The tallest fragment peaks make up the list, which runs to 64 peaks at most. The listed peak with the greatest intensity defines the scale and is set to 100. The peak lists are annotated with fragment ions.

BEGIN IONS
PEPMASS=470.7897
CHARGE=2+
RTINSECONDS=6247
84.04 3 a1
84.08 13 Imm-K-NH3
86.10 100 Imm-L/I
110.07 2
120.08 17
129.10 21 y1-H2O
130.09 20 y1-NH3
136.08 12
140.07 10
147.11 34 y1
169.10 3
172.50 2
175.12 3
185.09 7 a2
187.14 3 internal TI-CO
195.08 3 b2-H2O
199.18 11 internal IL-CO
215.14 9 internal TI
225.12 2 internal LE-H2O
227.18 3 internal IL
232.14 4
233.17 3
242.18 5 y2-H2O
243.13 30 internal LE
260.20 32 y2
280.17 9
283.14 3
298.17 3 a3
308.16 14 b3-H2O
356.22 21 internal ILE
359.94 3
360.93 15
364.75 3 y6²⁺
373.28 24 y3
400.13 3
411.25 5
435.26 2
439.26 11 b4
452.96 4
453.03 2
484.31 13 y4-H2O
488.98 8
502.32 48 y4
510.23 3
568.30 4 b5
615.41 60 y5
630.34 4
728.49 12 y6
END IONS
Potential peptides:
* (-17.03)-QTILEILK (99%)
Calculated mass: 939.5641 Da | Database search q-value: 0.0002 | Observed mass: 939.565 Da

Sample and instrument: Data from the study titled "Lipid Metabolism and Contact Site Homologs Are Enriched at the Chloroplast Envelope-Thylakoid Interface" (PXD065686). Species: Lathyrus oleraceus. Conditions of this sample: material: chloroplast membrane fraction; extract: sucrose gradient membrane fraction, in-gel tryptic digest. Protein digestion was performed with trypsin. Mass spectrometer used: Orbitrap Eclipse.